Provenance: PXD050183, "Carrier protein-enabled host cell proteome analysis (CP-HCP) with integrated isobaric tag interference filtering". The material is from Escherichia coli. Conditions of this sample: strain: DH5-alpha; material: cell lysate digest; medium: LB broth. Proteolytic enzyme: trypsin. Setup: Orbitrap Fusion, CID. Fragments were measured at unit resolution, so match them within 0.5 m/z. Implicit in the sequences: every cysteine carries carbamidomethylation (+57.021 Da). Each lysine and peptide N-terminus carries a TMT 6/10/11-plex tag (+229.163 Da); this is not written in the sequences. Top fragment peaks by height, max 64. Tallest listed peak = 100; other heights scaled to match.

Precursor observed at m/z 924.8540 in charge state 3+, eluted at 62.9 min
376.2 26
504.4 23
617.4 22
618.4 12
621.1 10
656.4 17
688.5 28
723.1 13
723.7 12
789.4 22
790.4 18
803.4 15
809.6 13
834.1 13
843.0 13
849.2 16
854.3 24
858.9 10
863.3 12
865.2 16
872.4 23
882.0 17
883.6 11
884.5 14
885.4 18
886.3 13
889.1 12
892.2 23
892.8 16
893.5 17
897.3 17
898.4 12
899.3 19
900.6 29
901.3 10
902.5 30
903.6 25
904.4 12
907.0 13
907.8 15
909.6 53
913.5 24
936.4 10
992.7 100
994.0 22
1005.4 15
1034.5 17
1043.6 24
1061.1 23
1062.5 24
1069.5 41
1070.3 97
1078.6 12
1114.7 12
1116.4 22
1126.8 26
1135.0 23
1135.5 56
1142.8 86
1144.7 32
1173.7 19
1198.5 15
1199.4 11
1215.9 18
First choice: QQAVNQTATSDALANQLTALQK [0.99]
Calculated mass: 2771.5183 Da | Precursor error: +7.9 ppm | Share of listed intensity explained: 33% | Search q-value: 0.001 | Taxon: Escherichia coli
Assigned peaks: 376.2 y1, 504.4 y2, 617.4 y3, 688.5 y4, 789.4 y5, 902.5 y6, 1144.7 y8, 656.4 b4, 723.1 b12 2+, 872.4 b15 2+, 936.4 b16 2+, 992.7 b17 2+, 1078.6 b19 2+, 1135.5 b20 2+, 884.5 y6-H2O, 1069.5 b19-H2O 2+, 618.4 y3 13C